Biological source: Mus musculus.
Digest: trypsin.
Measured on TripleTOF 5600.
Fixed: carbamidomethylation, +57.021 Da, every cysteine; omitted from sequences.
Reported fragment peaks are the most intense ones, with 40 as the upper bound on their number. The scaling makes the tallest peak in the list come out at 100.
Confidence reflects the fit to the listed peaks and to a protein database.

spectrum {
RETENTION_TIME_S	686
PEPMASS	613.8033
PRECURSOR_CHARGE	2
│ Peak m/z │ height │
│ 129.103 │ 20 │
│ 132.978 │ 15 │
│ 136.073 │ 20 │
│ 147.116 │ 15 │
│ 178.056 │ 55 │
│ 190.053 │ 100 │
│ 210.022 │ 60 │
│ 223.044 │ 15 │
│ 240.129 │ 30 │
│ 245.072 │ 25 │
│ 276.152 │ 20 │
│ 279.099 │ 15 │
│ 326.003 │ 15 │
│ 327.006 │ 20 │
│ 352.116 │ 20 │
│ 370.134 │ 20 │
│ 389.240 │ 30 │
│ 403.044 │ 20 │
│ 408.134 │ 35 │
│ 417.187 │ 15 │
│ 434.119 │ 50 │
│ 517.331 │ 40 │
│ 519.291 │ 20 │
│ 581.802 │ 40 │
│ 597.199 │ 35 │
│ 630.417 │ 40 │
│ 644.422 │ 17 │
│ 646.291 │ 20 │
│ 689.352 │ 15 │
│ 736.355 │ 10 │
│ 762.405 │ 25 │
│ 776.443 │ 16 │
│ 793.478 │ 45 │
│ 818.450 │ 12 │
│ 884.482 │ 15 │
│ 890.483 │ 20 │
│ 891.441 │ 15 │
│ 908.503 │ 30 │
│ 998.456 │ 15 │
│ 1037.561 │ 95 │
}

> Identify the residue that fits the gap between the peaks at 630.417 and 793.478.
Gap 163.061: tyrosine (Y), residue mass 163.063.

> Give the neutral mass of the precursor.
1225.592 Da, calculated as (m/z − 1.00728) × 2.

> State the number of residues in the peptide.
It contains 9 residues.

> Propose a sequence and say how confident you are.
{"(+42.01)-M(+15.99)EDYIKIEK": "99%"}

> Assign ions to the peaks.
276.15 -> y2 | 389.24 -> y3 | 517.33 -> y4 | 630.42 -> y5 | 793.48 -> y6 | 908.50 -> y7 | 1037.56 -> y8 | 190.05 -> b1 | 434.12 -> b3 | 129.10 -> y1-H2O | 776.44 -> y6-NH3 | 890.48 -> y7-H2O | 581.80 -> prec-CH4SO++ | 136.07 -> immonium Y

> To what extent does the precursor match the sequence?
Against the calculated m/z of 613.8023, the error is +1.6 ppm.